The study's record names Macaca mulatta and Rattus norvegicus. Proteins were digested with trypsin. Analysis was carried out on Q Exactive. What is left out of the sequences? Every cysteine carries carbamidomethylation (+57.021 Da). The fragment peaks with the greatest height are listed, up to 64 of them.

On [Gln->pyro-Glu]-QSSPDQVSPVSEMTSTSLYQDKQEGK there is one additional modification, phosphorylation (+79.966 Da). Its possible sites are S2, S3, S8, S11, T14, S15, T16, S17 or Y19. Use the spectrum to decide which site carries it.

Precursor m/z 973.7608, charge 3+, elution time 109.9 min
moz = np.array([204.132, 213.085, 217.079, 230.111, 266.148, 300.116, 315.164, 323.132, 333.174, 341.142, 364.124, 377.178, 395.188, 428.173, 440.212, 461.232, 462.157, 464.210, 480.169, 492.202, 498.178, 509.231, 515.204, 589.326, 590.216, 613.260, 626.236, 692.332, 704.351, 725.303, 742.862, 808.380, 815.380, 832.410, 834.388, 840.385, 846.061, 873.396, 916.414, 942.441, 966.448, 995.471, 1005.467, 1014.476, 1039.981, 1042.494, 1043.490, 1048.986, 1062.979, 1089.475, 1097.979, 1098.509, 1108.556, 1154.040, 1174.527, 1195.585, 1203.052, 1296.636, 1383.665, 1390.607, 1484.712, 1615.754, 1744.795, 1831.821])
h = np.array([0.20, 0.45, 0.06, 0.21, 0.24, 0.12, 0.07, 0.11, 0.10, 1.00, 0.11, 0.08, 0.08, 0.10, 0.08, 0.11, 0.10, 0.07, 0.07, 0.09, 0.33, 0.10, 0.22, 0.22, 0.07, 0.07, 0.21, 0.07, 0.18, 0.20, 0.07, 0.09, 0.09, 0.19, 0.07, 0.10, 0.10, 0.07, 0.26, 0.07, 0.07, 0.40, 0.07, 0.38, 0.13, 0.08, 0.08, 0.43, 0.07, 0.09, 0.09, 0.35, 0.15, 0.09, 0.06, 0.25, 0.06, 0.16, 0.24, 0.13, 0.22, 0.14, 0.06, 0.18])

Modified at S8: [Gln->pyro-Glu]-QSSPDQVS[Phospho]PVSEMTSTSLYQDKQEGK. Ion(s) y16^2 at 916.414, y18^2 at 1014.476 and y16 at 1831.821: match for S8, no match for S11. When tested against b5 at 498.178, b6 at 626.236 and b7 at 725.303, the placement at S8 holds and the placement at S3 does not. What is seen for b5 at 498.178, b6 at 626.236 and b7 at 725.303 fits S8 and does not fit S2.

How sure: almost certain
Peak labels: y2 (204.13), int. PD (213.09), int. SE (217.08), int. SPD (300.12), y3-H2O (315.16), y3 (333.17), int. PDQ (341.14), int. VS[Phospho]P (364.12), int. SPDQ (428.17), int. PDQV (440.21), y4 (461.23), b5-H2O (480.17), b5 (498.18), y5 (589.33), b6 (626.24), y12^2 (692.33), y6 (704.35), b7 (725.30), y13^2 (742.86), y14^2 (808.38), y7-NH3 (815.38), y7 (832.41), y16^2 (916.41), y8 (995.47), y18-H2O^2 (1005.47), y18^2 (1014.48), y19-H3PO4^2 (1048.99), y19^2 (1097.98), y20-H3PO4^2 (1098.51), y9 (1108.56), y10 (1195.59), y11 (1296.64), y12 (1383.67), y13 (1484.71), y14 (1615.75), y15 (1744.80), y16 (1831.82)